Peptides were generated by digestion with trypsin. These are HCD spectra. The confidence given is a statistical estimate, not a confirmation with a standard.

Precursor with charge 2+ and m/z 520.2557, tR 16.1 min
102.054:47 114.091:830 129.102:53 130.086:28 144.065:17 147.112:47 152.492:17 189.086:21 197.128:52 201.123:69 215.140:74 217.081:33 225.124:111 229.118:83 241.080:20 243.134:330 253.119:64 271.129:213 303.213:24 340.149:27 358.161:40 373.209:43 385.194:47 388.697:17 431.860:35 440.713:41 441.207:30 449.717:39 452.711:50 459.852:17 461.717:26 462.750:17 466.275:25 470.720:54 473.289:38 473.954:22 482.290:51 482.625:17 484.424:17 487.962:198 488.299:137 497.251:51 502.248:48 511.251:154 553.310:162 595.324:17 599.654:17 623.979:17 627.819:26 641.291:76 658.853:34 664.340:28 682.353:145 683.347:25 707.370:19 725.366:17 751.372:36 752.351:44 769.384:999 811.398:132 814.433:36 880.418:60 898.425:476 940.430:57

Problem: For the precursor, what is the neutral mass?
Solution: The neutral mass is 1038.497 Da, from (m/z − 1.00728) × 2.

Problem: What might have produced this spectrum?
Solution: (+42.01)-VESESYRK
Posterior probability: 99%

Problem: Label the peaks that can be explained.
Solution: 102.054 = Imm-E | 114.091 = a1+ | 129.102 = y1-H2O+ | 130.086 = y1-NH3+ | 147.112 = y1+ | 189.086 = ES-CO internal | 217.081 = ES internal | 243.134 = a2+ | 253.119 = b2-H2O+ | 271.129 = b2+ | 303.213 = y2+ | 340.149 = b3-H2O+ | 358.161 = b3+ | 385.194 = y6++ | 440.713 = y7-H2O++ | 441.207 = y7-NH3++ | 449.717 = y7++ | 466.275 = y3+ | 511.251 = precursor-H2O++ | 553.310 = y4+ | 664.340 = y5-H2O+ | 682.353 = y5+ | 751.372 = y6-H2O+ | 752.351 = y6-NH3+ | 769.384 = y6+ | 880.418 = y7-H2O+ | 898.425 = y7+

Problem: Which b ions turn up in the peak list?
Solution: b2 and b3.

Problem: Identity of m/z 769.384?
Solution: m/z 769.384, ion y6+, the last 6 residues (SESYRK), charge 1+.

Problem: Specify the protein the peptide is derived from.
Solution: Enolase-phosphatase E1 (ENOPH1, Q9UHY7), residues 188 to 195.